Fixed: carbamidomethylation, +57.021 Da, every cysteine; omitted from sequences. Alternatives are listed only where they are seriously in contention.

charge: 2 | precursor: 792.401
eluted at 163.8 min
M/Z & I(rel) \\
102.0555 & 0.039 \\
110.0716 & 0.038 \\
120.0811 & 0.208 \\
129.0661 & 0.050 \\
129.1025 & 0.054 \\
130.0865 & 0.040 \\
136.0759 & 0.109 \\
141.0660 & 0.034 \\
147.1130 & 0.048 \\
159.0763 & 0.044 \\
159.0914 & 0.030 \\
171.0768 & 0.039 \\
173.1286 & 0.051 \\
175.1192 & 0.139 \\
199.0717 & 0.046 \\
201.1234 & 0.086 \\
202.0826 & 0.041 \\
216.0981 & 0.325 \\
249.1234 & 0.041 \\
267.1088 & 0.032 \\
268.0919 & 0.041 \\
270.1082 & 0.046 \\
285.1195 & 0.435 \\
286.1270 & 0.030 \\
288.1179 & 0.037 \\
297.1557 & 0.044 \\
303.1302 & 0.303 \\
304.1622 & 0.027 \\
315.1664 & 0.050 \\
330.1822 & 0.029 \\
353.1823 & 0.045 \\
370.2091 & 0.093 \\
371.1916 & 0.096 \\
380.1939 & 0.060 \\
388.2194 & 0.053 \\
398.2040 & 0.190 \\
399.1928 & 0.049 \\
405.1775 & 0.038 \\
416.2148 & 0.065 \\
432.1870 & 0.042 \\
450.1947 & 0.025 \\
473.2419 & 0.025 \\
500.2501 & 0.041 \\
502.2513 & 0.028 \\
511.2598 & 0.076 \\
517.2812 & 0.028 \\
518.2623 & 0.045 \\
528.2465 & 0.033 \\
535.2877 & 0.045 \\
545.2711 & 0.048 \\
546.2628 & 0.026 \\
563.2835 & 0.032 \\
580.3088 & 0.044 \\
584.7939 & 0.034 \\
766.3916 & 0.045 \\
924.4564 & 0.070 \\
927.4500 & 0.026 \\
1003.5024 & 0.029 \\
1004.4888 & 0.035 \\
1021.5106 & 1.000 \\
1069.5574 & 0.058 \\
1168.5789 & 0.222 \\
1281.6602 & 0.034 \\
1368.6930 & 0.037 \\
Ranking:
  TNSLFPGTWYLER, 99%
Modified residues: none; Elemental formula: C74H106N18O21; Calculated monoisotopic mass: 1582.7780 Da; Explained intensity: 77%; Source protein: Hydroxymethylglutaryl-CoA synthase, mitochondrial (HMGCS2, P54868); Residues whose order the peaks leave open: T1-N2, G7-T8, Y10-L11
Assignments:
ion	m/z
y1	175.12
y2	304.16
y4	580.31
y5	766.39
y7	924.46
y8	1021.51
y8(2+)	511.26
y9	1168.58
y9(2+)	584.79
y10	1281.66
y11	1368.69
b2	216.10
b3	303.13
b4	416.21
b5	563.28
b9	1004.49
y8-H2O	1003.50
y8-H2O(2+)	502.25
b2-NH3	199.07
b3-H2O	285.12
b4-H2O	398.20
b5-H2O	545.27
a4	388.22
a5	535.29
internal GT-H2O	141.07
internal GT	159.08
internal SL-CO	173.13
internal SL	201.12
internal NS	202.08
internal NSL-H2O	297.16
internal NSL	315.17
Imm-E	102.06
Imm-F	120.08
Imm-Y	136.08
Imm-W	159.09

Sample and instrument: Species: Homo sapiens. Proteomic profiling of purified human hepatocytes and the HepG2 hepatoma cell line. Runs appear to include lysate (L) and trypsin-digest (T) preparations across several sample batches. The sample: method: Q Exactive, LC-MS/MS. Fragmentation technique: HCD.